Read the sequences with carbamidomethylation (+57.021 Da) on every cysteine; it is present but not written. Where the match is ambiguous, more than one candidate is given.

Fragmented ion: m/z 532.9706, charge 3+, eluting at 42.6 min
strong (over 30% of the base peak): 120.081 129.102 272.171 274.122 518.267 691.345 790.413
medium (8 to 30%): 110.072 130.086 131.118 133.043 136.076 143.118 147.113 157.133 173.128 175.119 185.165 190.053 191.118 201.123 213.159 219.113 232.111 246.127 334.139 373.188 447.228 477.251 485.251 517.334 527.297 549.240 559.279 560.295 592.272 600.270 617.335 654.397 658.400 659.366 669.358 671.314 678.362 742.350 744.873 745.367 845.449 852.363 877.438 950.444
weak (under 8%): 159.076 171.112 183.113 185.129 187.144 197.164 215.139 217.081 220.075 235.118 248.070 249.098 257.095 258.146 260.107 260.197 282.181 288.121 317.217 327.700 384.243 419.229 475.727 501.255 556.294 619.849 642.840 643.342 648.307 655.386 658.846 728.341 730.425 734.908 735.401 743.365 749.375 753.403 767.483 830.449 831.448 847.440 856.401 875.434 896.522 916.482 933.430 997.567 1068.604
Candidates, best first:
1. KLASEATELHSLGLK (confidence 90%)
Chemical formula: C70H121N19O23
Theoretical neutral mass: 1595.8883 Da
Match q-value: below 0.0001
Order not fixed by the main ion series: S4-E5, S11-L12
Assigned peaks:
129.102 y(1)-H2O+
147.113 y(1)+
110.072 H immonium
130.086 y(1)-NH3+
678.362 y(13)++
654.397 y(6)+
669.358 b(13)++
517.334 y(5)+
527.297 prec-NH3+++
317.217 y(3)+
643.342 y(12)++ 13C
997.567 y(9)+
642.840 y(12)++
767.483 y(7)+
260.197 y(2)+
734.908 y(14)++
327.700 y(6)++
1068.604 y(10)+
384.243 y(7)++
896.522 y(8)+

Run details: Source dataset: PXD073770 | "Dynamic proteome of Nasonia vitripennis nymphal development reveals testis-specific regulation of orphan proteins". The sample was prepared from Nasonia vitripennis. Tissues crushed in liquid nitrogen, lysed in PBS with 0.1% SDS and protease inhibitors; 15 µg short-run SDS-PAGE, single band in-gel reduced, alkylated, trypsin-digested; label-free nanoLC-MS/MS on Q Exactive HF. Protein digestion was performed with trypsin. Run on Q Exactive HF.